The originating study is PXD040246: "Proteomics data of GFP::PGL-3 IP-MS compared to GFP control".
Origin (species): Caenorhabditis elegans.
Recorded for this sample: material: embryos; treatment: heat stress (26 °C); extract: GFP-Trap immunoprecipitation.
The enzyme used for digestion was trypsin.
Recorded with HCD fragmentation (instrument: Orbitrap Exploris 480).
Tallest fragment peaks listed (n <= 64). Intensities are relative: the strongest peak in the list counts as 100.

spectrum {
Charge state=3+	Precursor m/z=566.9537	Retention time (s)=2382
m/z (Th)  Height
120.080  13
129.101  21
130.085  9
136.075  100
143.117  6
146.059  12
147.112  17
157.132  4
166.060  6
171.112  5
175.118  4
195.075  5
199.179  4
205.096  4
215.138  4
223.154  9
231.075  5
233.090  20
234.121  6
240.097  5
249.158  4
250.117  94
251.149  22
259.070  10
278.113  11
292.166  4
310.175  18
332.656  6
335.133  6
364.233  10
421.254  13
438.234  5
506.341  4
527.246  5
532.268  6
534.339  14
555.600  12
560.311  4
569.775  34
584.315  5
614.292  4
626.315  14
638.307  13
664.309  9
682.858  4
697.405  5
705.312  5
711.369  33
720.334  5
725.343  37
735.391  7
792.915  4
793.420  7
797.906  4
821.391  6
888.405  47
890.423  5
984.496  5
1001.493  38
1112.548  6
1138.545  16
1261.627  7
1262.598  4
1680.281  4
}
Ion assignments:
| m/z | ion |
|---|---|
| 147.112 | y(1)+ +K |
| 310.175 | y(2)+ +Y |
| 438.234 | y(3)+ +Q |
| 638.307 | y(5)+ +AE |
| 725.343 | y(6)+ +S |
| 888.405 | y(7)+ +Y |
| 1001.493 | y(8)+ +L |
| 1138.545 | y(9)+ +H |
| 569.775 | y(9)++ |
| 626.315 | y(10)++ +I |
| 682.858 | y(11)++ +I |
| 711.369 | y(12)++ +G |
| 792.915 | y(13)++ +Y |
| 278.113 | b(2)+ +NY |
| 335.133 | b(3)+ +G |
| 1261.627 | b(11)+ |
| 129.101 | y(1)-H2O+ |
| 130.085 | y(1)-NH3+ |
| 292.166 | y(2)-H2O+ |
| 793.420 | b(7)-H2O+ |
| 250.117 | a(2)+ |
| 143.117 | internal GI-CO |
| 171.112 | internal GI |
| 223.154 | internal IH-CO |
| 251.149 | internal IH |
| 364.233 | internal IIH |
| 421.254 | internal GIIH |
| 136.075 | imm Y |
ID: NYGIIHLYSAEQYK
ID confidence: very strong
Formula: C79H115N19O23; Theoretical neutral mass: 1697.8413 Da; Explained intensity: 72%; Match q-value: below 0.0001; Protein: Autophagic-related protein 16.2 (atg-16.2, Q09406); Location: 446-459; Residues whose order the peaks leave open: A10-E11